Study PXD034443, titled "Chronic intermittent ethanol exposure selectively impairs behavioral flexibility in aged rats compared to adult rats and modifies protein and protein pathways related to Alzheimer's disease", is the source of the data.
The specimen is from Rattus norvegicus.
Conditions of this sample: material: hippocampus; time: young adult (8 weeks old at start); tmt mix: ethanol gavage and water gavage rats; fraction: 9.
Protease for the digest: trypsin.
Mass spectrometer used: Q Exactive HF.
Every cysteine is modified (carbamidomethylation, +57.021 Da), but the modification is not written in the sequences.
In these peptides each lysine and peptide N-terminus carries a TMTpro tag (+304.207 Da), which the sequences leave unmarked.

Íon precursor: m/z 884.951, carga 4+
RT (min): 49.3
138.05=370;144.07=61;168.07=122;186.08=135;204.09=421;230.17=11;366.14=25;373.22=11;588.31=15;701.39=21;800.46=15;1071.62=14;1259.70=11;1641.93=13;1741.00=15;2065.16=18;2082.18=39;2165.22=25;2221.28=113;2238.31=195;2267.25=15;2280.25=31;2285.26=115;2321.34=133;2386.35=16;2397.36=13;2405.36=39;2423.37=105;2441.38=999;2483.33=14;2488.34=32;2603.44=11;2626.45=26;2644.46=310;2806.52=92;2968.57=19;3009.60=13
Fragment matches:
138.05 → oxonium HexNAc fragment
144.07 → oxonium HexNAc fragment
168.07 → oxonium HexNAc-2H2O
186.08 → oxonium HexNAc-H2O
204.09 → oxonium HexNAc
366.14 → oxonium HexHexNAc
373.22 → y3
588.31 → y5
701.39 → y6
800.46 → y7
1071.62 → y10
1259.70 → y12
2238.31 → Y0
2441.38 → Y1
2644.46 → Y2
2806.52 → Y3
2968.57 → Y4
Assignment: GKAN[Glycan:HexNAc4Hex3]STGTLVITNPTR
Confidence: strong
Elemental formula: C134[13C]14H252N28[15N]4O65 | Share of listed intensity explained: 78% | Bonds covered: 6 of 15 | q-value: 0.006 | Organism: Rattus norvegicus